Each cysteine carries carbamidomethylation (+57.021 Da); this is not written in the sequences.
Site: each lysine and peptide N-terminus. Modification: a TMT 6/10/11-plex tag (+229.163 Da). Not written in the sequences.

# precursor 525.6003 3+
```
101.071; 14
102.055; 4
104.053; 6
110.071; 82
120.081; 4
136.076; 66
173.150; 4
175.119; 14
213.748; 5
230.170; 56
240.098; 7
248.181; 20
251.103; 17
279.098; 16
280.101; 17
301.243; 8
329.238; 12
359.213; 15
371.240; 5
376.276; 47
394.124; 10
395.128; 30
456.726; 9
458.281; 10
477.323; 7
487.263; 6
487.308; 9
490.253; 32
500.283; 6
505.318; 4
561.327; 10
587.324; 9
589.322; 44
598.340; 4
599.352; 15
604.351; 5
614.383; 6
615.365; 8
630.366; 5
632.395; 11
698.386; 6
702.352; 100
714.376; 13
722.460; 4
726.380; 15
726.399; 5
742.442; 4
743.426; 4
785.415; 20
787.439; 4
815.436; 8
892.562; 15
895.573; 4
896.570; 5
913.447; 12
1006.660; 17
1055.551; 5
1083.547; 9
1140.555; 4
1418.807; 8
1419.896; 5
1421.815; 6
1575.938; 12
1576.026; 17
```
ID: EMVHADVELM[Oxidation]R 0.99
Calculated mass: 1573.7795 Da | Mass error: -0.3 ppm | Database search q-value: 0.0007 | Protein match: GDP-mannose 4,6 dehydratase (GMDS, O60547) | Protein's organism: Homo sapiens
Fragment assignments:
102.055 → imm E
104.053 → imm M
110.071 → imm H
175.119 → y1
230.170 → cleaved tag
359.213 → b1
371.240 → y3-CH4SO
456.726 → b6^2
490.253 → b2
500.283 → y4-CH4SO
561.327 → a3
589.322 → b3
599.352 → y5-CH4SO
698.386 → a4
714.376 → y6-CH4SO
726.380 → b4
785.415 → y7-CH4SO
1140.555 → b8

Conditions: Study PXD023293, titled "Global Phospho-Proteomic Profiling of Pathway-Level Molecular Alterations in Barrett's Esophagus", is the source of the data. Sample: Homo sapiens. Sample details: material: esophageal biopsy; multiplexed: Barrett's esophagus, paired adjacent normal and non-Barrett's control biopsies. The protein sample was treated with trypsin for digestion. Mass spectrometer: Q Exactive HF-X. Fragments with a clear isotope pattern were recalculated as singly charged ions.